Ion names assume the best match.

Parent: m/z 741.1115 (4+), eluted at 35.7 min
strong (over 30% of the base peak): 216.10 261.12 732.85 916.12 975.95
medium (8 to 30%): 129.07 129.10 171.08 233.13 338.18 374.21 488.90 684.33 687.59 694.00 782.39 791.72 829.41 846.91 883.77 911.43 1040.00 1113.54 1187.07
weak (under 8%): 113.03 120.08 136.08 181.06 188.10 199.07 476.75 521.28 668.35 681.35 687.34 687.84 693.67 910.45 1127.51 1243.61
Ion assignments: 120.08 imm(F), 136.08 imm(Y), 188.10 a2, 199.07 b2-NH3, 216.10 b2, 233.13 internal-PY-CO, 261.12 internal-PY, 338.18 y2, 374.21 internal-PYI, 476.75 y7++, 488.90 y12+++, 521.28 internal-PYIF, 668.35 internal-PYIFF, 681.35 y5, 684.33 y11++, 687.34 y22++++, 693.67 y17+++, 694.00 y17+++ iso1, 732.85 y12++, 782.39 y13++, 791.72 y19+++, 829.41 y20+++, 846.91 y14++, 883.77 y21+++, 911.43 y15++, 916.12 y22+++, 975.95 y16++, 1040.00 y17++, 1113.54 y18++, 1187.07 y19++, 1243.61 y20++
Shortlist: {"TNPYIFFKEEEVPGGWDRDITEYR": "99%"}
Modified residues: none | Theoretical neutral mass: 2960.3981 Da | Precursor mass error: +6.3 ppm | Residues whose order the peaks leave open: T1-N2, G14-D17, R18-D19, I20-E22, Y23-R24

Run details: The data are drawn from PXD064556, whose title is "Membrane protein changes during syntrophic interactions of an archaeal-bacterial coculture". Organisms in this study: Nitratidesulfovibrio vulgaris str. Hildenborough and Methanococcus maripaludis S2. The protein sample was treated with trypsin for digestion. The mass spectrometer used was Orbitrap Exploris 480, with HCD as the fragmentation method.